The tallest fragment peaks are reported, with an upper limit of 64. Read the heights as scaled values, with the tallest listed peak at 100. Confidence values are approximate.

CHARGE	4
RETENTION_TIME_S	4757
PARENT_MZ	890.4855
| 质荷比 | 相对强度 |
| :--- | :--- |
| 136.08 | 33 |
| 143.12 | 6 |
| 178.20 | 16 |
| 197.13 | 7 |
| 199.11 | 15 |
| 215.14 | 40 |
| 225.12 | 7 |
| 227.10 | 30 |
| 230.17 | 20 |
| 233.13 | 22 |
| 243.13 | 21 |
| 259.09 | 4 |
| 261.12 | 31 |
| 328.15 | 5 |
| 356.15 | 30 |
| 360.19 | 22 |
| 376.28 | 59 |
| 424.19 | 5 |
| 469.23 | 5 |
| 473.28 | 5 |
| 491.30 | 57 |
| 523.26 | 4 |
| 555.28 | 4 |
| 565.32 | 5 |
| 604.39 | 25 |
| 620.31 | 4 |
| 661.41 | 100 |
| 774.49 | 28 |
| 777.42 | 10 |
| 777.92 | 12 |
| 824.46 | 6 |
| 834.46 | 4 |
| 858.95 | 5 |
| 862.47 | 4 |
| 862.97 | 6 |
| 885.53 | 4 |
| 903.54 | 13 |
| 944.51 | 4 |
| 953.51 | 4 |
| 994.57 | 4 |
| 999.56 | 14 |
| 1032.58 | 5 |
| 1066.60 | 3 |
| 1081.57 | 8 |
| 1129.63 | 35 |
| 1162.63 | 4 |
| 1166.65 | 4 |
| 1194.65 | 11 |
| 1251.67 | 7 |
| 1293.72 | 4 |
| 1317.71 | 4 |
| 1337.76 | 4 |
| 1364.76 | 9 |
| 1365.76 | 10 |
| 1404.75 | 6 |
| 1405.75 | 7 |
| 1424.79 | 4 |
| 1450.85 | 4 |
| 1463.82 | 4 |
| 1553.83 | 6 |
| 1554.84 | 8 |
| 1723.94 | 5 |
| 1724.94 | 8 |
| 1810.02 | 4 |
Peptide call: EIYPYVIQELRPTLNELGISTPEELGLDK(tmt) (prob. 90%)
PTMs: a TMT 6/10/11-plex tag on K29
Elemental formula: C159[13C]4H261N36[15N]O51
Share of listed intensity explained: 75%
Source protein: Cytochrome c oxidase subunit 5A, mitochondrial (Cox5a, P12787)
Residues the ladder does not order: E1-I2, Y3-R11, P12-I19, S20-T21
Fragment annotation: 136.08 (imm(Y)) | 199.11 (internal PT) | 215.14 (a2) | 225.12 (b2-H2O) | 227.10 (internal PE) | 230.17 (intact tag) | 233.13 (internal YP-CO) | 243.13 (b2) | 259.09 (internal EE) | 261.12 (internal YP) | 328.15 (internal TPE) | 356.15 (internal PEE) | 360.19 (internal PYV) | 376.28 (y1) | 424.19 (internal YPY) | 469.23 (internal PEEL) | 473.28 (internal PYVI) | 491.30 (y2) | 523.26 (internal YPYV) | 555.28 (internal PTLNE) | 565.32 (y8++) | 604.39 (y3) | 661.41 (y4) | 774.49 (y5) | 885.53 (y6-H2O) | 903.54 (y6) | 1032.58 (y7) | 1129.63 (y8) | 1317.71 (y10) | 1404.75 (b11) | 1405.75 (b11 13C)

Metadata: The material is from Mus musculus. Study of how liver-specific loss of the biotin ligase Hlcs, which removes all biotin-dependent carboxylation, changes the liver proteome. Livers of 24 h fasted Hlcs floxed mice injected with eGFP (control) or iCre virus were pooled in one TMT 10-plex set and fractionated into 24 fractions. Recorded for this sample: run type: fraction series; material: liver; genotype: Hlcs floxed; time: 24 h fasted; tmt mix: eGFP-injected control and iCre-injected Hlcs liver knockout; fraction: 5. Peptides were generated by digestion with trypsin. Fragmentation by HCD; spectra measured on Orbitrap Fusion Lumos.